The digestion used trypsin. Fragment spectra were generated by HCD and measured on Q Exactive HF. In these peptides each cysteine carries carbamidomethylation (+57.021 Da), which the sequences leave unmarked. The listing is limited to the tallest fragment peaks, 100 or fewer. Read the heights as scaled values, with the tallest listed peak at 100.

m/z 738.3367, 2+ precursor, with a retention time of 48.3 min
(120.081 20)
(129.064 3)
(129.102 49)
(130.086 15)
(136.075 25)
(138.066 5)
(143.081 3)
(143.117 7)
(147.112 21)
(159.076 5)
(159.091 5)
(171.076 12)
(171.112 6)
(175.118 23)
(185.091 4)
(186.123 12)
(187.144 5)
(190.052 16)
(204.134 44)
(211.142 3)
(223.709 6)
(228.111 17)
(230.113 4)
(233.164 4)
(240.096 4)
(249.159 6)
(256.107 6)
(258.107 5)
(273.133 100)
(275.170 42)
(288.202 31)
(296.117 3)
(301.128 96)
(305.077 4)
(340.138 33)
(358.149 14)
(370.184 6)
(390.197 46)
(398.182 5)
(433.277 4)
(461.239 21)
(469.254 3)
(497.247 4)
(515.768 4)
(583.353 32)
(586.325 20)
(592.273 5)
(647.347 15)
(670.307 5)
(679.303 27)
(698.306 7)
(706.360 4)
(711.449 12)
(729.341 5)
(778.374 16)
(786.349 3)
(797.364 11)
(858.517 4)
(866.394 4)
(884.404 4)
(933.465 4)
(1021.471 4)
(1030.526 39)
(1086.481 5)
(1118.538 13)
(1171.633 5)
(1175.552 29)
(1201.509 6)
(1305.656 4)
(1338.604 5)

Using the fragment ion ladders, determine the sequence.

For precursor m/z 738.3367 and charge 2+: neutral mass 1474.659 Da.

y-ion ladder, read starting at the C-terminus, from H2O plus a proton (19.018):
y1 147.112: +128.094 = K
y2 204.134: +57.022 = G
y3 275.170: +71.036 = A
y4 390.197: +115.027 = tentatively D
y5 461.239: +71.042 = A
y6 592.273: +131.034 = M
y7 679.303: +87.030 = S
y8 778.374: +99.071 = V
y10 1021.471: +243.097 = possibly D + Q, or E + N, or G + W (order not shown)
y11 1118.538: +97.067 = P
y12 1175.552: +57.014 = G
y13 1338.604: +163.052 = Y
Between the last y ion and the whole peptide (MH+): 137.06 = H

b ladder, starting at 1.007 for a proton, read from the N-terminus:
b2 301.128: +300.121 = possibly H + Y, or N + W (order not shown)
b3 358.149: +57.021 = G
b(n) 698.306: +340.157 = unidentified residues
b(n) 797.364: +99.058 = V
b(n) 884.404: +87.040 = S
b(n) 1086.481: +202.077 = possibly A + M, or D + S, or T + T (order not shown)
b(n) 1201.509: +115.028 = tentatively D
Last b ion to MH+ minus water: 256.15 = possibly K + Q (order not shown)

Sequence with mass gaps: HYGP[243.097 Da]VSMA[115.028 Da]AGK.

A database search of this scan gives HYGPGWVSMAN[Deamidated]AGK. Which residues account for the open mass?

243.097 Da is GW, whose residues add up to 243.101.
115.028 Da is N[Deamidated], whose residues add up to 115.027.
Total: 1474.666 Da calculated, 1474.659 Da from the precursor.

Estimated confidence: 0.99
Peak assignments:
internal AG: 129.064
y1-H2O+: 129.102
y1-NH3+: 130.086
Imm-Y: 136.075
y1+: 147.112
Imm-W: 159.091
y2-H2O+: 186.123
y2+: 204.134
internal AN[Deamidated]A: 258.107
a2+: 273.133
y3+: 275.170
b2+: 301.128
b3-H2O+: 340.138
b3+: 358.149
y4+: 390.197
internal GPGW: 398.182
y5+: 461.239
y6+: 592.273
a6+: 670.307
y7+: 679.303
b6+: 698.306
precursor-H2O++: 729.341
y8+: 778.374
b7+: 797.364
b8-H2O+: 866.394
b8+: 884.404
y10+: 1021.471
b10+: 1086.481
y11+: 1118.538
y12+: 1175.552
b11+: 1201.509
y13+: 1338.604